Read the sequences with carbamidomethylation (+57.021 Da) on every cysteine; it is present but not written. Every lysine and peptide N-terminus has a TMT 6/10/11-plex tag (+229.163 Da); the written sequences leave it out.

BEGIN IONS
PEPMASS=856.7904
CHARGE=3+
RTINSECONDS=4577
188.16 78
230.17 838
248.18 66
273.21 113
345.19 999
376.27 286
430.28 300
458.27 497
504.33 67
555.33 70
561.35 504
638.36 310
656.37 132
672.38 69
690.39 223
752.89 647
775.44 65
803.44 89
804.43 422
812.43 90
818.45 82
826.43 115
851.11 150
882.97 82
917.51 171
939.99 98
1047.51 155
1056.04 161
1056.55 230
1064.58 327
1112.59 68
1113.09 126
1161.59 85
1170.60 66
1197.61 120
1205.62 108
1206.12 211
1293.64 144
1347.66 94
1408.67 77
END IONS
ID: DLPTFKDNDFLNEGQK
Match probability: 0.99
Mods: only the fixed ones
Formula: C107[13C]12H185N24[15N]3O35
Monoisotopic mass: 2567.3840 Da
Precursor error: -13.5 ppm
Matched intensity: 87%
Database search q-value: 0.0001
Protein's organism: Mus musculus
Stretches of unproven order: N8-D9
Fragment assignments:
230.17	intact tag
345.19	b1
376.27	y1
430.28	a2
458.27	b2
504.33	y2
555.33	b3
561.35	y3
638.36	b7++
656.37	b4
672.38	y4-H2O
690.39	y4
752.89	b9++
775.44	a5
803.44	b5
804.43	y5
818.45	PTFKD internal
826.43	b10++
851.11	p-NH3+++
882.97	b11++
917.51	y6
939.99	b12++
1056.04	y14++
1056.55	y14++ isotope
1064.58	y7
1112.59	y15++
1113.09	y15++ isotope
1161.59	y8-H2O
1293.64	y9
1408.67	y10

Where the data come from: The sample under study is from Mus musculus. Recorded for this sample: run type: fraction series; material: striatum; mixed conditions: vehicle + L-dopa and sitagliptin + L-dopa; fraction: fraction 01. The sample was digested using trypsin. The mass spectrometer used was Orbitrap Exploris 240, with HCD as the fragmentation method.